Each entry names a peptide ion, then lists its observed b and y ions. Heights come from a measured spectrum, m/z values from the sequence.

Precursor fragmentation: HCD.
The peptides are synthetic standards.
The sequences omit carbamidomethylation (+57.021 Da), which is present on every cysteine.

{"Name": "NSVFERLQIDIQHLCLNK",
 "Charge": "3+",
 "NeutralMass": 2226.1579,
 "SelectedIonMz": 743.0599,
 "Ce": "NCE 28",
 "ions": {"964.015": [100, "y15^2+"],"1013.549": [52, "y16^2+"],"784.413": [44, "y6"],"202.082": [39, "b2"],"301.151": [33, "b3"],"1202.616": [31, "b10"],"513.282": [29, "y8^2+"],"534.270": [27, "y4"],"647.354": [24, "y5"],"261.156": [22, "y2"],"1041.033": [21, "b17^2+"],"790.913": [20, "b13^2+"],"912.472": [20, "y7"],"147.113": [18, "y1"],"890.480": [18, "y14^2+"],"601.812": [18, "b10^2+"],"927.470": [17, "b15^2+"],"847.455": [16, "b14^2+"],"392.710": [15, "y6^2+"],"974.505": [15, "b8"],"984.012": [14, "b16^2+"],"1057.065": [12, "y17^2+"],"1140.583": [11, "y9"],"1025.556": [11, "y8"],"448.219": [10, "b4"],"825.959": [10, "y13^2+"],"627.337": [9, "y10^2+"],"374.240": [8, "y3"],"1315.700": [8, "b11"],"487.756": [8, "b8^2+"],"570.795": [8, "y9^2+"],"1443.759": [7, "b12"],"1087.589": [7, "b9"],"658.354": [7, "b11^2+"],"722.383": [6, "b12^2+"],"846.447": [5, "b7"],"456.740": [5, "y7^2+"],"1253.667": [3, "y10"],"691.366": [2, "y11^2+"],"544.298": [2, "b9^2+"],"367.185": [2, "b6^2+"]}}

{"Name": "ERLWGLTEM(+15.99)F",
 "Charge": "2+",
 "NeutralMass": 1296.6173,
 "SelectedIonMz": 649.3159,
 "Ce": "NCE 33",
 "ions": {"985.510": [100, "b8"],"755.420": [80, "b6"],"313.122": [77, "y2"],"856.468": [45, "b7"],"166.086": [39, "y1"],"585.314": [38, "b4"],"642.336": [30, "b5"],"286.151": [15, "b2"],"399.235": [12, "b3"],"1132.546": [12, "b9"],"442.164": [6, "y3"],"428.737": [5, "b7^2+"],"543.212": [5, "y4"],"378.214": [2, "b6^2+"],"713.317": [2, "y6"],"493.259": [2, "b8^2+"],"566.776": [2, "b9^2+"]}}

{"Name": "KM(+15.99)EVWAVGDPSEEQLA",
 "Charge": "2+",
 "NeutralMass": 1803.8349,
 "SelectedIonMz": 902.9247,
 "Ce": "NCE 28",
 "ions": {"860.433": [100, "b7"],"1032.482": [66, "b9"],"761.365": [41, "b6"],"773.368": [40, "y7"],"690.328": [31, "b5"],"504.249": [23, "b4"],"801.859": [19, "b14^2+"],"945.416": [17, "y9"],"203.139": [17, "y2"],"737.830": [16, "b13^2+"],"673.308": [11, "b12^2+"],"917.455": [10, "b8"],"1044.484": [10, "y10"],"1345.609": [6, "b12"],"331.198": [6, "y3"]}}

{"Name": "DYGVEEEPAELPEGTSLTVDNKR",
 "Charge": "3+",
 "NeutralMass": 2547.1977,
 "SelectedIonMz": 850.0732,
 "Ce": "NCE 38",
 "ions": {"1316.680": [100, "y12"],"336.119": [82, "b3"],"279.098": [65, "b2"],"417.257": [42, "y3"],"175.119": [25, "y1"],"658.844": [24, "y12^2+"],"1090.585": [24, "y10"],"732.400": [22, "y6"],"932.516": [14, "y8"],"1429.765": [14, "y13"],"532.284": [11, "y4"],"845.484": [10, "y7"],"631.352": [10, "y5"],"1219.628": [9, "y11"],"715.386": [8, "y13^2+"],"435.187": [7, "b4"],"1033.564": [5, "y9"],"303.214": [5, "y2"],"1558.807": [4, "y14"],"863.952": [4, "y16^2+"],"564.230": [3, "b5"],"1726.897": [3, "y16"],"610.318": [3, "y11^2+"],"815.426": [2, "y15^2+"],"545.796": [2, "y10^2+"],"693.273": [2, "b6"],"822.315": [2, "b7"],"423.246": [1, "y7^2+"]}}

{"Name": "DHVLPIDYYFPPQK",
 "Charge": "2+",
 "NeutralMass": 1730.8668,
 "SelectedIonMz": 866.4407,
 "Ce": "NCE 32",
 "ions": {"352.162": [100, "b3"],"253.093": [95, "b2"],"469.277": [59, "y4"],"1267.636": [25, "y10"],"465.246": [15, "b4"],"1380.720": [15, "y11"],"372.224": [7, "y3"],"1479.788": [6, "y12"],"1057.499": [6, "y8"],"147.113": [3, "y1"]}}